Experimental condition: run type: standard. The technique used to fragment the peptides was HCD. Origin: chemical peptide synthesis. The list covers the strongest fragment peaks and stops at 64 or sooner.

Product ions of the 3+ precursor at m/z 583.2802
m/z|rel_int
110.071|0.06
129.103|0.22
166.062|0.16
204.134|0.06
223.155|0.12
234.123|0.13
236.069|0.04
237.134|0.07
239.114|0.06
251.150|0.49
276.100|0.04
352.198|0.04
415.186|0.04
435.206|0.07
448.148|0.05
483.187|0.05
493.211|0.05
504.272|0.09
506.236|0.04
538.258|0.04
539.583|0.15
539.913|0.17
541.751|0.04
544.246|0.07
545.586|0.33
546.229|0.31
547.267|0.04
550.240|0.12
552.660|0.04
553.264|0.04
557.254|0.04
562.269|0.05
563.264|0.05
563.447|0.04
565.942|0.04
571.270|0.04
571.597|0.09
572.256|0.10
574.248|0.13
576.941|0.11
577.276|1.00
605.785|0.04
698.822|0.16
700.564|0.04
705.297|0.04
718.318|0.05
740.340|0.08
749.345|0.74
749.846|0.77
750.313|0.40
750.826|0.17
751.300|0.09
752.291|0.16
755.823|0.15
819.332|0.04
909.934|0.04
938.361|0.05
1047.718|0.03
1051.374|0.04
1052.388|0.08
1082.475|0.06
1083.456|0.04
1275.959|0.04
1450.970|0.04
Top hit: LHTGEKPFKC[+57.0215]DAC[+57.0215]GK
Match probability: 99%
Modified residues: carbamidomethylation on C10 and carbamidomethylation on C13 | Chemical formula: C74H118N22O23S2 | Share of listed intensity explained: 54% | Bonds covered: 9 of 14
Peak annotations: y2 at 204.13; y4 at 435.21; y5 at 550.24; y8 2+ at 493.21; y9 at 1082.48; y9 2+ at 541.75; y10 2+ at 605.79; y12 2+ at 698.82; y13 2+ at 749.35; y14 3+ at 545.59; b2 at 251.15; b3 at 352.20; b5 at 538.26; y1-H2O at 129.10; y13-H2O 2+ at 740.34; a2 at 223.16; prec-H2O 3+ at 577.28; Imm-H at 110.07; y13 2+ 13C at 749.85